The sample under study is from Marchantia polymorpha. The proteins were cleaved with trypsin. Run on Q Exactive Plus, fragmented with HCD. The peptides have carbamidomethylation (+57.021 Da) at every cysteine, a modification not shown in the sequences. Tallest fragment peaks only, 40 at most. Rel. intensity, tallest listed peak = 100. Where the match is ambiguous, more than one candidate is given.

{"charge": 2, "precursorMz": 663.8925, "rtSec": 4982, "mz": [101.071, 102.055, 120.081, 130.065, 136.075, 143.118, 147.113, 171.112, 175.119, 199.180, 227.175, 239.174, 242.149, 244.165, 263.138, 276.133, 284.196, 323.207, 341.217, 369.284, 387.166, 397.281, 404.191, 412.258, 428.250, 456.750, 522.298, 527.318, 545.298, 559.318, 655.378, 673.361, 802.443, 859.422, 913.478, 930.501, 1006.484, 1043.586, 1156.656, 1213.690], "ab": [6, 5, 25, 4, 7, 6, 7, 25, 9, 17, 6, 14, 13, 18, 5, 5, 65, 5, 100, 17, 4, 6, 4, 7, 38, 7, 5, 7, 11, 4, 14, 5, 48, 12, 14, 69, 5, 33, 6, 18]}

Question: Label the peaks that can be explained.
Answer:
  147.113 y1 +K
  244.165 y2 +P
  341.217 y3 +P
  428.250 y4 +S
  527.318 y5 +V
  655.378 y6 +Q
  802.443 y7 +F
  930.501 y8 +Q
  1043.586 y9 +I
  522.298 y9²⁺
  1213.690 y11 +GL
  171.112 b2 +IG
  284.196 b3 +L
  397.281 b4 +I
  323.207 y3-H2O
  913.478 y8-NH3
  456.750 y8-H2O²⁺
  143.118 a2
  369.284 a4
  199.180 int LI-CO
  227.175 int LI
  242.149 int IQ
  276.133 int QF
  404.191 int QFQ
  101.071 immonium Q
  120.081 immonium F

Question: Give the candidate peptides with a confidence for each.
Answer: IGLIQFQVSPPK (very strong, 99%)

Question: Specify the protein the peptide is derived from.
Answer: T-complex protein 1 subunit delta (AXG93_2891s1650, A0A176WLU2), residues 242 to 253; number of other genes with the same peptide: 1.

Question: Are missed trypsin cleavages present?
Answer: Zero.